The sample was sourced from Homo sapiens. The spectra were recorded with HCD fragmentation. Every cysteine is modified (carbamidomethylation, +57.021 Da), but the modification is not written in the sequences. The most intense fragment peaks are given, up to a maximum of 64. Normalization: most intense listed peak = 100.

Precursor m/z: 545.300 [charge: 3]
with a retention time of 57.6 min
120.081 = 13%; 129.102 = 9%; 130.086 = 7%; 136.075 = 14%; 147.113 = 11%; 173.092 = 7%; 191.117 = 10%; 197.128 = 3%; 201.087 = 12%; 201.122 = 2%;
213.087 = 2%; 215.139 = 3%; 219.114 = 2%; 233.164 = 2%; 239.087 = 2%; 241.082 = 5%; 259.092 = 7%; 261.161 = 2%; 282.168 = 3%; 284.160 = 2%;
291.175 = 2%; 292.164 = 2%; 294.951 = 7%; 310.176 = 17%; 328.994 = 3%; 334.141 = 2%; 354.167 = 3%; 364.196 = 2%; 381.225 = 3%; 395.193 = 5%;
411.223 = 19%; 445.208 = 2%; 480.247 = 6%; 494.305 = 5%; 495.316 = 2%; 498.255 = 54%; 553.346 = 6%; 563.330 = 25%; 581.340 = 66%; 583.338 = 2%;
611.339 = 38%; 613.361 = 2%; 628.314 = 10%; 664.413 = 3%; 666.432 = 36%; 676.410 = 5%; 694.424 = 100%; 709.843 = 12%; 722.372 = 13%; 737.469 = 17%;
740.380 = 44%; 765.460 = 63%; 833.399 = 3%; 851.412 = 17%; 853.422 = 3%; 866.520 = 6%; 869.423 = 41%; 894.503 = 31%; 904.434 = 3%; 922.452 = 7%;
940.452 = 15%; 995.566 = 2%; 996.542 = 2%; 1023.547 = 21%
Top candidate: (-17.03)-QLRLSLAEELSTYK, high, 90%
Elemental formula: C73H120N18O24 | Theoretical neutral mass: 1632.8723 Da | Intensity explained: 88% | From protein: Syncoilin (SYNC, Q9H7C4) | Residues: 440-453 | Organism: Homo sapiens | Stretches of unproven order: Q1-R3
Fragment matches: y1 at 147.113, y2 at 310.176, y3 at 411.223, y4 at 498.255, y5 at 611.339, y6 at 740.380, y7 at 869.423, y8 at 940.452, b3 at 381.225, b3(2+) at 191.117, b4 at 494.305, b5 at 581.340, b5(2+) at 291.175, b6 at 694.424, b7 at 765.460, b8 at 894.503, b9 at 1023.547, y1-18 at 129.102, y1-17 at 130.086, y2-18 at 292.164, y4-18 at 480.247, y6-18 at 722.372, y7-18 at 851.412, y8-18 at 922.452, b3-17 at 364.196, b5-18 at 563.330, b5-18(2+) at 282.168, b6-18 at 676.410, a2 at 197.128, a5 at 553.346, a6 at 666.432, a7 at 737.469, int(AE-28) at 173.092, int(AE) at 201.087, int(LS) at 201.122, int(EE-18) at 241.082, int(EE) at 259.092, imm Y at 136.075